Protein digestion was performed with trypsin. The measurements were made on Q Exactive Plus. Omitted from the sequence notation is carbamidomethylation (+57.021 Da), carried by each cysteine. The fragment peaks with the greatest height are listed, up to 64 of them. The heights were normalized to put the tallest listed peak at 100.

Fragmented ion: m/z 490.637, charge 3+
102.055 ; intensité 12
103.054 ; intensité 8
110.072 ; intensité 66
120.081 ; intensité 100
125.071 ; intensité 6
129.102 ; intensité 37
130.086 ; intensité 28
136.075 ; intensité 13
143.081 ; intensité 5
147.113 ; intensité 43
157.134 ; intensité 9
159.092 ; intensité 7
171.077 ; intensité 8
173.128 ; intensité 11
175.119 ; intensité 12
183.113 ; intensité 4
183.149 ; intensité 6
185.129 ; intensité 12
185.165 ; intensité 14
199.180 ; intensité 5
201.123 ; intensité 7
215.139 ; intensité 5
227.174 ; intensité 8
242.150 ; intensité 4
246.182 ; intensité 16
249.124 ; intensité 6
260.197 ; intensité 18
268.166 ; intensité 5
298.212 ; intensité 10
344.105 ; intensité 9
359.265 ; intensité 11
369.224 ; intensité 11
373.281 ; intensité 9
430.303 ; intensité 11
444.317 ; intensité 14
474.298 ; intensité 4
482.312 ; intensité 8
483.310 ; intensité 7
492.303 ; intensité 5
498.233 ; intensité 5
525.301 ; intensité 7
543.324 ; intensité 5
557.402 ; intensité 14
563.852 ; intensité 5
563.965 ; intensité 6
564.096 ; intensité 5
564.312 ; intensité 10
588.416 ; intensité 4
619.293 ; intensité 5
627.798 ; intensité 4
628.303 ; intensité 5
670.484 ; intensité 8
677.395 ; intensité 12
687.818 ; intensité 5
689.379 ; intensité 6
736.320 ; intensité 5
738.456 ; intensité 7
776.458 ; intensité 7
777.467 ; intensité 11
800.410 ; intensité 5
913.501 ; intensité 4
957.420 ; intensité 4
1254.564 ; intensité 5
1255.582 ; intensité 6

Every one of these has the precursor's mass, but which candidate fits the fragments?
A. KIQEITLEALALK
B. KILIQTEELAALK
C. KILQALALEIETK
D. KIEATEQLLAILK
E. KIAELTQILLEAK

Chosen: D (KIEATEQLLAILK). The matched b and y ions number 3 for A, 2 for B, 1 for C, 8 for D and 1 for E.

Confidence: confident, 99%
What each peak is: 147.113 is y1, 260.197 is y2, 373.281 is y3, 444.317 is y4, 557.402 is y5, 670.484 is y6, 800.410 is b7, 913.501 is b8, 129.102 is y1-H2O, 130.086 is y1-NH3, 525.301 is b5-H2O, 298.212 is internal-LLA, 102.055 is immonium E